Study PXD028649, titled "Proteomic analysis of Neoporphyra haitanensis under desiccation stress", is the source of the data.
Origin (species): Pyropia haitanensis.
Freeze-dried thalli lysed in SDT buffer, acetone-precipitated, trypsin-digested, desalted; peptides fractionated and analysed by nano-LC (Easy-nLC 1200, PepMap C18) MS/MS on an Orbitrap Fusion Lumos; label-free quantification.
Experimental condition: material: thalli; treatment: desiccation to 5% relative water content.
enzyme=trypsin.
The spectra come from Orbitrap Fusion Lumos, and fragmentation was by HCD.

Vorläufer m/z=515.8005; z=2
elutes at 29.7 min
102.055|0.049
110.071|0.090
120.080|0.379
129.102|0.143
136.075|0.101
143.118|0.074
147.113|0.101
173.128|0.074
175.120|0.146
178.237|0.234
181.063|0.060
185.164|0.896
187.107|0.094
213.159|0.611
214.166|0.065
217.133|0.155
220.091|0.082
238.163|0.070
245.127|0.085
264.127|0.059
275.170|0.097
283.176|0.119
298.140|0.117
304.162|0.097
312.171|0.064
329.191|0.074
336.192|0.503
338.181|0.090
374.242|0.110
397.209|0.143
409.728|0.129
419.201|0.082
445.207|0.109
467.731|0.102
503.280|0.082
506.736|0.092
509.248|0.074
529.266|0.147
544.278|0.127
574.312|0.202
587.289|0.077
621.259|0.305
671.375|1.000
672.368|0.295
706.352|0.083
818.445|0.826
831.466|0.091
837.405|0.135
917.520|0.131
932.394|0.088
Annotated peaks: y1+ +K = 147.11, y2+ +Q = 275.17, y3+ +V = 374.24, y4+ +E = 503.28, y5+ +A = 574.31, y6+ +P = 671.38, y6++ = 336.19, y7+ +F = 818.45, y7++ = 409.73, y8+ +V = 917.52, b2+ +IV = 213.16, y1-H2O+ = 129.10, a2+ = 185.16, internal PAE = 298.14, internal PAEV = 397.21, internal FPAE = 445.21, Imm-E = 102.06, Imm-F = 120.08
Call: IVFPAEVQK
How sure: 99%
Modifications: none
Theoretical neutral mass: 1029.5859 Da
Matched intensity: 61%
Bonds covered: 8 of 8
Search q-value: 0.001
Source protein: Uncharacterized protein (I4F81_009634, A0ACC3CBH3)
Neutral mass: 1029.586 Da
Order not shown by the fragments: none